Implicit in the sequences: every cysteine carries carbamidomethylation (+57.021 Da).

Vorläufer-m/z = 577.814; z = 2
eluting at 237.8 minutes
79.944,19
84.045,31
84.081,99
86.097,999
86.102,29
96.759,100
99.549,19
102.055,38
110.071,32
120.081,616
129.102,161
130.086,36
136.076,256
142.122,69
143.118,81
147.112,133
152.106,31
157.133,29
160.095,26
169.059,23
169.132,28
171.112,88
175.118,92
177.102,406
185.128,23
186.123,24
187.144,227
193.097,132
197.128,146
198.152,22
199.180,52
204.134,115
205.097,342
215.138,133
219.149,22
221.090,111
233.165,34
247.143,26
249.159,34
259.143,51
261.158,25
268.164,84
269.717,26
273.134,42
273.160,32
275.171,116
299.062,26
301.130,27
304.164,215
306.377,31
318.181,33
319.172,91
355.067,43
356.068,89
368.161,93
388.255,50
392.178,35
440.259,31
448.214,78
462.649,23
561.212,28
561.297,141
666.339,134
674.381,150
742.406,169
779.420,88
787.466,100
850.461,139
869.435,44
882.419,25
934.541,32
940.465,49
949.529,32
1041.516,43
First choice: GYFLLIESGR
How sure: very strong
Lower-ranked matches: none found
PTMs: none | Elemental formula: C54H83N13O15 | Matched intensity: 41% | Bond coverage: 7 of 9 | Protein: Alkaline phosphatase (TRIADDRAFT_22012, B3RR73) | Residues: 287-296
Assignments: imm L/I at 86.097; imm F at 120.081; imm Y at 136.076; y6 at 674.381; y5 at 561.297; a2 at 193.097; b2 at 221.090; y7 at 787.466; b3 at 368.161; y1 at 175.118; y3 at 319.172; y4 at 448.214; imm E at 102.055; y8 at 934.541; imm E-H2O at 84.045
Looks chimeric with: GFVALYDLAGK [z=2] - y1 at 147.112; y2 at 204.134; b2 at 205.097; y3 at 275.171; b3 at 304.164; y4 at 388.255; y8 at 850.461; y9 at 949.529

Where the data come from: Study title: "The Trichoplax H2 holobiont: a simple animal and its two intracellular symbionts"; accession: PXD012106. In terms of species, the sample is from Trichoplax sp. H2. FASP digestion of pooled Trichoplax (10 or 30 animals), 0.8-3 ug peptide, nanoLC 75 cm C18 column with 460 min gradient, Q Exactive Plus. Experimental condition: material: whole animals. The proteins underwent trypsin digestion. Fragmented by HCD.